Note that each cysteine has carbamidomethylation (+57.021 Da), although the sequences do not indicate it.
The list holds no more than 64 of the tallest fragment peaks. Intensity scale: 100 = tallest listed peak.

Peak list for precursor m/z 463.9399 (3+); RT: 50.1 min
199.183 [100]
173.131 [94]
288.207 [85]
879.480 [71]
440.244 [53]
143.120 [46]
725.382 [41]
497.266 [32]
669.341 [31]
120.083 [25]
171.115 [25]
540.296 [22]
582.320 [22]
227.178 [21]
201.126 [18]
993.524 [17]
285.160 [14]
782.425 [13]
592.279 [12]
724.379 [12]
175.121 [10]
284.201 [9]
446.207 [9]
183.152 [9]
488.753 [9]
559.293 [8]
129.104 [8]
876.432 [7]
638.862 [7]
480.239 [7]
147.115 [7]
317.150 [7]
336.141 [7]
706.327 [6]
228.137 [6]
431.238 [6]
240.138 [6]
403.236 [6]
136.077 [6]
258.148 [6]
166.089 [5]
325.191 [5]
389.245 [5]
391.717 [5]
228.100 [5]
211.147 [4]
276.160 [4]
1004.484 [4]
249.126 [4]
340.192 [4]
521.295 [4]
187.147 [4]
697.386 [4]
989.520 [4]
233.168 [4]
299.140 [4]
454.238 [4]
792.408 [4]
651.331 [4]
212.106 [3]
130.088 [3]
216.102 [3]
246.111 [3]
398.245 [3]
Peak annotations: 199.183 a2, 288.207 y2, 879.480 y7, 440.244 y7^2+, 143.120 internal LG-28, 497.266 y8^2+, 669.341 y5, 171.115 internal LG, 540.296 y4, 582.320 y10^2+, 227.178 b2, 993.524 y8, 285.160 internal GIN, 782.425 y6, 592.279 internal PLEHD, 175.121 y1, 284.201 b3, 183.152 internal PL-28, 488.753 y8-17^2+, 638.862 y11^2+, 228.137 internal IN, 431.238 y7-18^2+, 403.236 y3, 325.191 internal INP, 391.717 y6^2+, 211.147 internal PL, 340.192 internal PLE, 454.238 internal NPLE, 651.331 y5-18, 212.106 internal NP, 398.245 internal LGIN
Candidate: LLGINPLEHDIR
Estimated probability: 99%
Modified residues: none; Calculated monoisotopic mass: 1388.7776 Da; Backbone bonds with an ion: 11 of 11; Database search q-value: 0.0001; Protein: Glycine--tRNA ligase alpha subunit (glyQ, A0AAW9JWU7); Position in protein: 102-113; Measured neutral mass: 1388.798 Da; Order not fixed by the main ion series: none

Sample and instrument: Sample conditions: material: bacterial cells; medium: meat simulation medium; time: exponential growth phase. The sample was digested using trypsin. Peptides were fragmented with HCD and the spectra were recorded on Q Exactive HF-X.